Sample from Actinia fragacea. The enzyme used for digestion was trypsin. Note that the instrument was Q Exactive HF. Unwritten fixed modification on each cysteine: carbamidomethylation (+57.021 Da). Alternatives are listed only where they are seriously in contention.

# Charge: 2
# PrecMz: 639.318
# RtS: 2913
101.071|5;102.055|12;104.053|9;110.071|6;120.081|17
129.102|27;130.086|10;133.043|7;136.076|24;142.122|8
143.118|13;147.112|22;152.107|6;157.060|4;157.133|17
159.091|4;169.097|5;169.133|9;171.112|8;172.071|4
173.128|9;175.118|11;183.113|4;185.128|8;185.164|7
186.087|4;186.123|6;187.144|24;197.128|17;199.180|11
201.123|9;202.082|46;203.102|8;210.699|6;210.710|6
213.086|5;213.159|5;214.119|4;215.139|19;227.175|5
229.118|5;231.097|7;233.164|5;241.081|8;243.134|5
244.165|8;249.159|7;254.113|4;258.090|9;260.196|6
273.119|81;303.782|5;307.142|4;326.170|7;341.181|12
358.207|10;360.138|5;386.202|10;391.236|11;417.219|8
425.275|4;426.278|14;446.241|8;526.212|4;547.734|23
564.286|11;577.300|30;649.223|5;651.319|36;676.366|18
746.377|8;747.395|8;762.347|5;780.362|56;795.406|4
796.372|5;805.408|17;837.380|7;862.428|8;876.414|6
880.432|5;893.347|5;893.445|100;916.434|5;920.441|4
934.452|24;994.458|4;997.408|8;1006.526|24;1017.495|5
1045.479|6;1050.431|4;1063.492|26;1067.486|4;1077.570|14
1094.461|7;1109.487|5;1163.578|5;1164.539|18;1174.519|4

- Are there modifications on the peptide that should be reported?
  No modification to report.

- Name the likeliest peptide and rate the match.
  1. LTEEEVGEMIK: 99%

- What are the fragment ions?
  - immonium E, 102.06
- immonium M, 104.05
- y1-H2O, 129.10
- y1-NH3, 130.09
- y1, 147.11
- a2, 187.14
- b2-H2O, 197.13
- b2, 215.14
- y2, 260.20
- b3-H2O, 326.17
- int(TEE), 360.14
- y3, 391.24
- y5, 577.30
- y6, 676.37
- y7, 805.41
- y8-H2O, 916.43
- y8, 934.45
- y9-H2O, 1045.48
- y9, 1063.49
- y10, 1164.54